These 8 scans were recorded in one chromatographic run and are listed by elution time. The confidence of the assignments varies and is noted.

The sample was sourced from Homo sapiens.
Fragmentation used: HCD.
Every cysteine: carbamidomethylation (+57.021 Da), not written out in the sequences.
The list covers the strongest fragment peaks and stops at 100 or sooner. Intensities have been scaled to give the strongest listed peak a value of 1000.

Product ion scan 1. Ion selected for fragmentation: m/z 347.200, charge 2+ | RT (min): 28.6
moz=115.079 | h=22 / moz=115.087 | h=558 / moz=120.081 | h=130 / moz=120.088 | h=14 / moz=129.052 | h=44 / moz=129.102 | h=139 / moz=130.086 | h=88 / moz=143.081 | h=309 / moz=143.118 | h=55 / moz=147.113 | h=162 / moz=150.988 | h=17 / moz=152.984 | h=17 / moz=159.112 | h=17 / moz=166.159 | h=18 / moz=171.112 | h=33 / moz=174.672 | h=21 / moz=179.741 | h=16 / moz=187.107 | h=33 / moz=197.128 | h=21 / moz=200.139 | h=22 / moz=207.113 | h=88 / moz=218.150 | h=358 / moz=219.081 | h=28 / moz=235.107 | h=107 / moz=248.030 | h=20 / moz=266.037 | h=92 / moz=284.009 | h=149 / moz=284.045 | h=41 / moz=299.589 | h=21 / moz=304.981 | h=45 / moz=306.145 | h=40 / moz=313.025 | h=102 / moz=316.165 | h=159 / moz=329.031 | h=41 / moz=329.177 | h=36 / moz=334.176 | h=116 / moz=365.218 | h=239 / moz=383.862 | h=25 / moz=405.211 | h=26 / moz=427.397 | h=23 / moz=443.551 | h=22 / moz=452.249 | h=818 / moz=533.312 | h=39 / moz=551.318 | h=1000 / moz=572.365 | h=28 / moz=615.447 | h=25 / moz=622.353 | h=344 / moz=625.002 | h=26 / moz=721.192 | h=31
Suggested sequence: AAVSFAK - firm
Molecular formula: C32H52N8O9
Peak annotations: 115.087 -> a2 | 120.081 -> imm F | 129.102 -> y1-H2O | 130.086 -> y1-NH3 | 143.081 -> b2 | 143.118 -> internal AV-CO | 147.113 -> y1 | 159.112 -> internal VS-CO | 171.112 -> internal AV | 187.107 -> internal VS | 200.139 -> y2-H2O | 207.113 -> internal SF-CO | 218.150 -> y2 | 235.107 -> internal SF | 306.145 -> internal SFA | 316.165 -> internal VSF-H2O | 334.176 -> internal VSF | 365.218 -> y3 | 405.211 -> internal AVSF | 452.249 -> y4 | 533.312 -> y5-H2O | 551.318 -> y5 | 622.353 -> y6

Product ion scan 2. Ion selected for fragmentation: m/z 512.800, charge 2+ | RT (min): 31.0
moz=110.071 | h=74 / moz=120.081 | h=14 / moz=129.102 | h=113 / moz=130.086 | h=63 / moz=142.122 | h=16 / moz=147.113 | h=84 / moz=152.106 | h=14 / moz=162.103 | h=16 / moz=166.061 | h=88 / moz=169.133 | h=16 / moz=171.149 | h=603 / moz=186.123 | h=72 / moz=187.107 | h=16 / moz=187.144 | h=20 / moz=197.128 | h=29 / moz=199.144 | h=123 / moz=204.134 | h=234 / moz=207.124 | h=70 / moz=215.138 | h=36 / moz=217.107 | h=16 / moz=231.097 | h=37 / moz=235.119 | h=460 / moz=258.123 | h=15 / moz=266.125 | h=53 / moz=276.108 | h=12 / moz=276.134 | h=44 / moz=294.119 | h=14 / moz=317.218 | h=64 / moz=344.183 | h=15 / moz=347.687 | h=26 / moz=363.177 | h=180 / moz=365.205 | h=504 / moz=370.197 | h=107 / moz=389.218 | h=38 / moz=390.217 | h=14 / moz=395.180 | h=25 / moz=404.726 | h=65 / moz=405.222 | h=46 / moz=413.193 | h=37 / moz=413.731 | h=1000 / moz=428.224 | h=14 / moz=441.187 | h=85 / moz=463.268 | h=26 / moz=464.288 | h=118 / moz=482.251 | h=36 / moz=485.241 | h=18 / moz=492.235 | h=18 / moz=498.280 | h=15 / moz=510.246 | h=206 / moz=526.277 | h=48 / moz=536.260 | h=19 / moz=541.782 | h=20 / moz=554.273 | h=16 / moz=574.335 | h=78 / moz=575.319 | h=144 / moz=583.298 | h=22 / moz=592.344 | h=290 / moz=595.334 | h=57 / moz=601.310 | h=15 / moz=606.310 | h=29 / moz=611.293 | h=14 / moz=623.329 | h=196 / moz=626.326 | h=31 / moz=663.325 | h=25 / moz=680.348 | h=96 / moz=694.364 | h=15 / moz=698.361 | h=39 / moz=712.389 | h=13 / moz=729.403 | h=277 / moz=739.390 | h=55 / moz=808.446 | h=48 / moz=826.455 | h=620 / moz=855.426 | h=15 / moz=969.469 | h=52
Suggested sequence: VVPHQFIGK - firm
Molecular formula: C49H77N13O11
Peak annotations: 110.071 -> imm H | 120.081 -> imm F | 129.102 -> y1-H2O | 130.086 -> y1-NH3 | 147.113 -> y1 | 169.133 -> internal VP-CO | 171.149 -> a2 | 186.123 -> y2-H2O | 187.107 -> y2-NH3 | 197.128 -> internal VP | 199.144 -> b2 | 204.134 -> y2 | 207.124 -> internal PH-CO | 235.119 -> internal PH | 266.125 -> internal HQ | 276.134 -> internal QF | 317.218 -> y3 | 363.177 -> internal PHQ | 365.205 -> y6^2 | 389.218 -> internal QFI | 405.222 -> y7-NH3^2 | 413.193 -> internal HQF | 413.731 -> y7^2 | 463.268 -> y8^2 | 464.288 -> y4 | 510.246 -> internal PHQF | 526.277 -> internal HQFI | 575.319 -> y5-NH3 | 592.344 -> y5 | 623.329 -> internal PHQFI | 680.348 -> internal PHQFIG | 729.403 -> y6 | 826.455 -> y7

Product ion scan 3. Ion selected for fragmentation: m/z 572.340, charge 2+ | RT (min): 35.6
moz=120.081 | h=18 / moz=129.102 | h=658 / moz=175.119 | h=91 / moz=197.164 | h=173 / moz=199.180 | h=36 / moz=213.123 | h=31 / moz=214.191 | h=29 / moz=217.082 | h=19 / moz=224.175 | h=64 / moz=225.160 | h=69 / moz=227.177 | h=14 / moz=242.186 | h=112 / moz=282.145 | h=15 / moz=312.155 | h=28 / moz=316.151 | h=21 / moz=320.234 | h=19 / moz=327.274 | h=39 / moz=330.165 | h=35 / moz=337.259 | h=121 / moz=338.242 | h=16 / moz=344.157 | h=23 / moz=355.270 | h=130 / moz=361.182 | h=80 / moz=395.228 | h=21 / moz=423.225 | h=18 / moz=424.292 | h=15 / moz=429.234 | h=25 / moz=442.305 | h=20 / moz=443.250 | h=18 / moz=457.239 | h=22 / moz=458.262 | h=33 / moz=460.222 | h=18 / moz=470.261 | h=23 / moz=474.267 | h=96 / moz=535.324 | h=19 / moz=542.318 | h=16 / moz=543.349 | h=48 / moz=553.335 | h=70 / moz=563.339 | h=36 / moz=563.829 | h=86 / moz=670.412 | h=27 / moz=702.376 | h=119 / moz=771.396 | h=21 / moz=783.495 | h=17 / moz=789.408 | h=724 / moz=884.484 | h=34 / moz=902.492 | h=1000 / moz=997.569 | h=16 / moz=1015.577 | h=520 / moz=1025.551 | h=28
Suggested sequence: KLISEVIGER - firm
Molecular formula: C50H90N14O16
Peak annotations: 175.119 -> y1 | 199.180 -> internal LI-CO | 214.191 -> a2 | 217.082 -> internal SE | 224.175 -> b2-H2O | 225.160 -> b2-NH3 | 227.177 -> internal LI | 242.186 -> b2 | 312.155 -> internal ISE-H2O | 316.151 -> internal SEV | 327.274 -> a3 | 330.165 -> internal ISE | 337.259 -> b3-H2O | 338.242 -> b3-NH3 | 344.157 -> y3-NH3 | 355.270 -> b3 | 361.182 -> y3 | 424.292 -> b4-H2O | 429.234 -> internal ISEV | 442.305 -> b4 | 443.250 -> internal LISE | 457.239 -> y4-NH3 | 474.267 -> y4 | 553.335 -> b5-H2O | 563.339 -> precursor-H2O^2 | 563.829 -> precursor-NH3^2 | 670.412 -> b6 | 702.376 -> y6 | 771.396 -> y7-H2O | 783.495 -> b7 | 789.408 -> y7 | 884.484 -> y8-H2O | 902.492 -> y8 | 997.569 -> y9-H2O | 1015.577 -> y9

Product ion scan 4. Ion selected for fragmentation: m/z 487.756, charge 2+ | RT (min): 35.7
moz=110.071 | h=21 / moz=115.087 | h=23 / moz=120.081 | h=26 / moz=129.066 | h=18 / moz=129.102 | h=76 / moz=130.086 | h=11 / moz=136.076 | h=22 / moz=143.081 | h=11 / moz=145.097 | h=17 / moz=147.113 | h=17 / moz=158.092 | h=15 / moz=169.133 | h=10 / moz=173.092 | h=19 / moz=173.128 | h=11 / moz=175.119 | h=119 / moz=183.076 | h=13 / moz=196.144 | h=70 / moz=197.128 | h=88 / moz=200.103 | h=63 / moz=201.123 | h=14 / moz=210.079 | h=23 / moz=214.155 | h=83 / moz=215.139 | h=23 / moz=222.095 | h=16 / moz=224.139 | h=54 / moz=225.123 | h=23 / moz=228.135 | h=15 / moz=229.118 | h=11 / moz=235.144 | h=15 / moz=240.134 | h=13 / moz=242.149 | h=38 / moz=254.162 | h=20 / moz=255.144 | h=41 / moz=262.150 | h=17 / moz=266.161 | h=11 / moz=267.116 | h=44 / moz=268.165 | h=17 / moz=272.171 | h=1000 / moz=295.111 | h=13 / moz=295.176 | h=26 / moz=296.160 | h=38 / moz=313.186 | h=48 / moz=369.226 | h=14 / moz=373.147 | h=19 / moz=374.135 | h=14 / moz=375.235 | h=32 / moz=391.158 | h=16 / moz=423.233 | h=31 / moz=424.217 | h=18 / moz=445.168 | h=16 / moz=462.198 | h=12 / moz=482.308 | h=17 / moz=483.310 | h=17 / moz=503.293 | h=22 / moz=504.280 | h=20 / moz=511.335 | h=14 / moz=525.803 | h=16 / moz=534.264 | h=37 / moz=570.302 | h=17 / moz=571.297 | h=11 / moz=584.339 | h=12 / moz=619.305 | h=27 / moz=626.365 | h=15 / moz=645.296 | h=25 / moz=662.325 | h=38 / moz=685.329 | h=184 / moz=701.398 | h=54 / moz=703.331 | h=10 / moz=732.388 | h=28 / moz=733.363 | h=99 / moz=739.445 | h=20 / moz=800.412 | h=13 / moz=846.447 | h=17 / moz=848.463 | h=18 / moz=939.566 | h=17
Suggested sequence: QLAQFDPR - firm
Molecular formula: C43H67N13O13
Peak annotations: 120.081 -> imm F | 158.092 -> y1-NH3 | 175.119 -> y1 | 200.103 -> internal AQ | 214.155 -> a2 | 224.139 -> b2-H2O | 225.123 -> b2-NH3 | 242.149 -> b2 | 254.162 -> y2-H2O | 255.144 -> y2-NH3 | 272.171 -> y2 | 295.176 -> b3-H2O | 296.160 -> b3-NH3 | 313.186 -> b3 | 391.158 -> internal QFD | 423.233 -> b4-H2O | 424.217 -> b4-NH3 | 462.198 -> internal AQFD | 534.264 -> y4 | 570.302 -> b5-H2O | 645.296 -> y5-NH3 | 662.325 -> y5 | 685.329 -> b6-H2O | 733.363 -> y6 | 846.447 -> y7

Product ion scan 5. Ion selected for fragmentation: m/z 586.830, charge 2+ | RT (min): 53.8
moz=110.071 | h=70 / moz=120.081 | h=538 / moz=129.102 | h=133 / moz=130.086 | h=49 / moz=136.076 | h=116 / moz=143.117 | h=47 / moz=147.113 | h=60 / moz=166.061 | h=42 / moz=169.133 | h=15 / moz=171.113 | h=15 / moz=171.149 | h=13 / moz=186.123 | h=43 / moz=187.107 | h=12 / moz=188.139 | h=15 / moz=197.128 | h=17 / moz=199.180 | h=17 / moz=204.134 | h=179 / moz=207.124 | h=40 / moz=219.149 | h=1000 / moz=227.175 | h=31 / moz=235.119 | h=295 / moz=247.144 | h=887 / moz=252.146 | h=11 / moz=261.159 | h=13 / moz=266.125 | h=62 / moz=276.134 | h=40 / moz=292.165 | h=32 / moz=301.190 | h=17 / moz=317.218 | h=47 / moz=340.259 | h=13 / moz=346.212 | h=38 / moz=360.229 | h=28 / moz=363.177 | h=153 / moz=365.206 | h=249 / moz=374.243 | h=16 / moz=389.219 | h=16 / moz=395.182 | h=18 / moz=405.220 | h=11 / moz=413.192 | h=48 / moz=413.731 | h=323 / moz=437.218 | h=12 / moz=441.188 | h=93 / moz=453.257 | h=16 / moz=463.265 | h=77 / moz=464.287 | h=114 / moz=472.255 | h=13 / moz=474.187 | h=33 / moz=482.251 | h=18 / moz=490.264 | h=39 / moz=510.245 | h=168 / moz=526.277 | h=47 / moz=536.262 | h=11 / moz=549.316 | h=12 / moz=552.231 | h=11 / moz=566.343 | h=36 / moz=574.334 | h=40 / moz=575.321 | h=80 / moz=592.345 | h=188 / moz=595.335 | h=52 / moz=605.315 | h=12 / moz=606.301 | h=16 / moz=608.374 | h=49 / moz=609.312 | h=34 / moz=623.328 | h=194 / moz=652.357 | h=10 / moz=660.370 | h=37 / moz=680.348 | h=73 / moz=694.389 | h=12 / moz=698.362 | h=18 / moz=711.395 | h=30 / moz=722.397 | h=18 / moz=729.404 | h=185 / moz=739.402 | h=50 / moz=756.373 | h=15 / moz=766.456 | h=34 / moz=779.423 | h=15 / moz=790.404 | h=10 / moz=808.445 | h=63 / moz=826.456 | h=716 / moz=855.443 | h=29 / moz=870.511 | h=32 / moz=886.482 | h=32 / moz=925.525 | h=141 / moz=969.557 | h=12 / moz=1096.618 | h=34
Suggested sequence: FVVPHQFIGK as its M+1 isotope - good
Molecular formula: C58H86N14O12
Peak annotations: 110.071 -> imm H | 120.081 -> imm F | 129.102 -> y1-H2O | 130.086 -> y1-NH3 | 143.117 -> internal IG-CO | 147.113 -> y1 | 169.133 -> internal VP-CO | 171.113 -> internal IG | 186.123 -> y2-H2O | 187.107 -> y2-NH3 | 197.128 -> internal VP | 204.134 -> y2 | 207.124 -> internal PH-CO | 219.149 -> a2 | 235.119 -> internal PH | 247.144 -> b2 | 261.159 -> internal FI | 266.125 -> internal HQ | 276.134 -> internal QF | 317.218 -> y3 | 346.212 -> b3 | 363.177 -> internal PHQ | 365.206 -> y6^2 | 389.219 -> internal QFI | 405.220 -> y7-NH3^2 | 413.192 -> internal HQF | 413.731 -> y7^2 | 463.265 -> y8^2 | 464.287 -> y4 | 510.245 -> internal PHQF | 526.277 -> internal HQFI | 575.321 -> y5-NH3 | 592.345 -> y5 | 623.328 -> internal PHQFI | 680.348 -> internal PHQFIG | 729.404 -> y6 | 826.456 -> y7 | 855.443 -> b7 | 925.525 -> y8

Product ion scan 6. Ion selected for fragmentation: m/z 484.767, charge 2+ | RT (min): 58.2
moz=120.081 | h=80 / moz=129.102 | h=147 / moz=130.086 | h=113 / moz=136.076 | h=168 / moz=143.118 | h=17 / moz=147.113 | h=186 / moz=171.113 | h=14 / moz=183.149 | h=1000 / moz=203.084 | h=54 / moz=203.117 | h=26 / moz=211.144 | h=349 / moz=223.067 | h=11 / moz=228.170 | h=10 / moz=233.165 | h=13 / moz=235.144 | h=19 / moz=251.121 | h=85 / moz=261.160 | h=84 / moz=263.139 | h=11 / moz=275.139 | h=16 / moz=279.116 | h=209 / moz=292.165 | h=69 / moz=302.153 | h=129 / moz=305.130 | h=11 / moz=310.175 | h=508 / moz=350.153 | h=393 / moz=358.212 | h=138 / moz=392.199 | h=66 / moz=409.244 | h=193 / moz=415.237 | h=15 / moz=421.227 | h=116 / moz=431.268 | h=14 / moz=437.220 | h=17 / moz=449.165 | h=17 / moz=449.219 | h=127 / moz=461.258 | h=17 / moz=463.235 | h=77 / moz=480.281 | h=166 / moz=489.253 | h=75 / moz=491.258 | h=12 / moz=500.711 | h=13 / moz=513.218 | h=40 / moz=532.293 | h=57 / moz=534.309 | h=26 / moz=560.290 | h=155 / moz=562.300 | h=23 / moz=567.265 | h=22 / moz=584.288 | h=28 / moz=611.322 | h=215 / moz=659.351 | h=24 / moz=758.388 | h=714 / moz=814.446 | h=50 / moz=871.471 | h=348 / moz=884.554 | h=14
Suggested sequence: PLFMAVYK - firm
Molecular formula: C48H73N9O10S
Peak annotations: 120.081 -> imm F | 129.102 -> y1-H2O | 130.086 -> y1-NH3 | 136.076 -> imm Y | 143.118 -> internal AV-CO | 147.113 -> y1 | 171.113 -> internal AV | 183.149 -> a2 | 203.084 -> internal MA | 211.144 -> b2 | 233.165 -> internal LF-CO | 235.144 -> internal VY-CO | 251.121 -> internal FM-CO | 261.160 -> internal LF | 263.139 -> internal VY | 279.116 -> internal FM | 292.165 -> y2-H2O | 302.153 -> internal MAV | 310.175 -> y2 | 350.153 -> internal FMA | 358.212 -> b3 | 392.199 -> internal LFM | 409.244 -> y3 | 449.219 -> internal FMAV | 461.258 -> a4 | 463.235 -> internal LFMA | 480.281 -> y4 | 489.253 -> b4 | 532.293 -> a5 | 560.290 -> b5 | 611.322 -> y5 | 659.351 -> b6 | 758.388 -> y6 | 871.471 -> y7

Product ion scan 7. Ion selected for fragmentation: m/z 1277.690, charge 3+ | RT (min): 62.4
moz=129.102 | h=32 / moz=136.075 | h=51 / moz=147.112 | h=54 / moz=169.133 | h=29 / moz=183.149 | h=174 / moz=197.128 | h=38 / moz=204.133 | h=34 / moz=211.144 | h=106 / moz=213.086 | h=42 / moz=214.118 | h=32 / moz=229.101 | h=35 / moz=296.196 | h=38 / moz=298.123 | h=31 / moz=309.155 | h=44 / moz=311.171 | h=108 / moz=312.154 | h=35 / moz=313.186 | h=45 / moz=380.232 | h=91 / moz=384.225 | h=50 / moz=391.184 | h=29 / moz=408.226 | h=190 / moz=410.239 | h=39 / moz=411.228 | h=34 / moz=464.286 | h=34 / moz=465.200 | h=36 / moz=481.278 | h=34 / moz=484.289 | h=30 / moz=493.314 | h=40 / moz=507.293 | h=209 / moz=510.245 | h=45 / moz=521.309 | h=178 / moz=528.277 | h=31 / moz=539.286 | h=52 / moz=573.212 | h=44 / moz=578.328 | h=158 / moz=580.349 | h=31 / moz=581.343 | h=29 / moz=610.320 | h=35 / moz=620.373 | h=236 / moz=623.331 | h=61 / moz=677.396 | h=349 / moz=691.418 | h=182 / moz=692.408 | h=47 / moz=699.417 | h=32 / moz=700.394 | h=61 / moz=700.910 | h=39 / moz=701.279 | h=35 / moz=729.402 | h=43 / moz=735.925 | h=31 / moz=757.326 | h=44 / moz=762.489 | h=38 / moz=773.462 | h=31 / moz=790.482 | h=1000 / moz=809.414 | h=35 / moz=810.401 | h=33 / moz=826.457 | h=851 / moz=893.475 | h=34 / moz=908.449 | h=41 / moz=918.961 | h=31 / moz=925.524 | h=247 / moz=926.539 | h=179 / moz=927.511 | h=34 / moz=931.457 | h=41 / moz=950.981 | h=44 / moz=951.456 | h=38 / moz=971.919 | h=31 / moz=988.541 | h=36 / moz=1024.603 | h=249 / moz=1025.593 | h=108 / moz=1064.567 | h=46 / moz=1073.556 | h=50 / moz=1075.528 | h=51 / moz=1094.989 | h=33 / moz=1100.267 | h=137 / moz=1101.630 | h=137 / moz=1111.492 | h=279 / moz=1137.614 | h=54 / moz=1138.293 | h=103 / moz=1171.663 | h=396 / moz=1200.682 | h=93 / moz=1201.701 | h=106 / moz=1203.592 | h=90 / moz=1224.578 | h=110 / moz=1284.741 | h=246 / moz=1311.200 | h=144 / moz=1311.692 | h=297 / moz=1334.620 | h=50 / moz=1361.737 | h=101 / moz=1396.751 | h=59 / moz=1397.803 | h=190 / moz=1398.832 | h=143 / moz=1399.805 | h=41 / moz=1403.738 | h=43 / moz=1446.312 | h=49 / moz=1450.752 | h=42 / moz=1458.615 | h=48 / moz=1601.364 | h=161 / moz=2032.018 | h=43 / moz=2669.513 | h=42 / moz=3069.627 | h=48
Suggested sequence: PGHKLPPNVVAVPDVVQ(deam)AAEDADILIFVVPHQFIGK - fair; else PGHKLPPN(deam)VVAVPDVVQAAEDADILIFVVPHQFIGK - speculative
Too few site-determining ions to place the modification firmly.
Peak annotations (top candidate): 129.102 -> y1-H2O | 147.112 -> y1 | 204.133 -> y2 | 296.196 -> internal VVP | 309.155 -> internal PPN | 311.171 -> internal PNV | 312.154 -> internal VPD | 313.186 -> internal NVV | 384.225 -> internal NVVA | 408.226 -> internal PPNV | 410.239 -> internal PNVV | 464.286 -> y4 | 481.278 -> internal PNVVA | 507.293 -> internal PPNVV | 510.245 -> internal PHQF | 578.328 -> internal PPNVVA | 623.331 -> internal PHQFI | 699.417 -> y12^2 | 729.402 -> y6 | 826.457 -> y7 | 925.524 -> y8 | 1024.603 -> y9 | 1171.663 -> y10 | 1284.741 -> y11 | 1311.692 -> y24^2 | 1396.751 -> y26^2 | 1601.364 -> y30^2

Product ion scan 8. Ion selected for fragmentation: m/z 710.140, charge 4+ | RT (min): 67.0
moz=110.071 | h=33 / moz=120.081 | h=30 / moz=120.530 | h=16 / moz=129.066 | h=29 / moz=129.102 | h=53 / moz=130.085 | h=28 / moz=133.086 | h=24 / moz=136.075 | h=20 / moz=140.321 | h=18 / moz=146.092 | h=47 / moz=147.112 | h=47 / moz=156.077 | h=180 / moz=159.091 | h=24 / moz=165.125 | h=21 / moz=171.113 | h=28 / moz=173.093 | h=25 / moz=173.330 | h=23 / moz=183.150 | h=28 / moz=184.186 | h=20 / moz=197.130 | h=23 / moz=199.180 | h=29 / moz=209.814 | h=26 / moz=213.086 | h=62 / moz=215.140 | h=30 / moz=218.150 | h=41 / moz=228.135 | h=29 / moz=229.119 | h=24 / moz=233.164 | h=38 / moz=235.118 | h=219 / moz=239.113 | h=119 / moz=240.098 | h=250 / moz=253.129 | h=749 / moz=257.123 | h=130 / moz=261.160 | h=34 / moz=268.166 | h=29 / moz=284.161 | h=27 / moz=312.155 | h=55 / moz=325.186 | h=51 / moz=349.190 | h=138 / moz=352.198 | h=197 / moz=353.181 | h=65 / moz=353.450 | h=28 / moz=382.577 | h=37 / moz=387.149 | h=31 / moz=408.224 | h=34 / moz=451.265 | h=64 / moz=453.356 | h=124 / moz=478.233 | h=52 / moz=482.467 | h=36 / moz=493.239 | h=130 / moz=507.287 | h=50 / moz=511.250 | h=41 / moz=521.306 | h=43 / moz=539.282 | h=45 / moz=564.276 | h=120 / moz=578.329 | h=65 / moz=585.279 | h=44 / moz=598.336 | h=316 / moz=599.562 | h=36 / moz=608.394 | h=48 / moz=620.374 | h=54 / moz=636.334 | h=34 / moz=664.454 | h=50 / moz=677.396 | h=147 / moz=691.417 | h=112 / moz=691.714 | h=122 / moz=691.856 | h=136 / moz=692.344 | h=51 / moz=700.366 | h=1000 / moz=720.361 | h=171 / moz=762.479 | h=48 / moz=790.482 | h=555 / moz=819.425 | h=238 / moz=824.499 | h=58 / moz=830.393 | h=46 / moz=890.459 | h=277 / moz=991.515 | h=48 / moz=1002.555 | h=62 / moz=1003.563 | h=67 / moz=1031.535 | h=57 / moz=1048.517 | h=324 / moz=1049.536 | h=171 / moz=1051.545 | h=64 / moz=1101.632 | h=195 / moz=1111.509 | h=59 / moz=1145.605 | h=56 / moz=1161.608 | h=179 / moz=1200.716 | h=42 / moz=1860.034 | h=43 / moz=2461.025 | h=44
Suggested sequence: LPPNVVAVPDVVQAAEDADILIFVVPH - firm
Molecular formula: C132H209N31O38
Peak annotations: 110.071 -> imm H | 120.081 -> imm F | 156.077 -> y1 | 183.150 -> a2 | 235.118 -> y2-H2O | 253.129 -> y2 | 268.166 -> internal AVP | 312.155 -> internal VPD | 352.198 -> y3 | 387.149 -> internal AAED | 408.224 -> internal PPNV | 451.265 -> y4 | 521.306 -> b5 | 539.282 -> internal PDVVQ | 578.329 -> internal PPNVVA | 598.336 -> y5 | 620.374 -> b6 | 691.417 -> b7 | 790.482 -> b8 | 819.425 -> y15^2 | 824.499 -> y7 | 1002.555 -> b10 | 1003.563 -> b10 13C | 1101.632 -> b11 | 1200.716 -> b12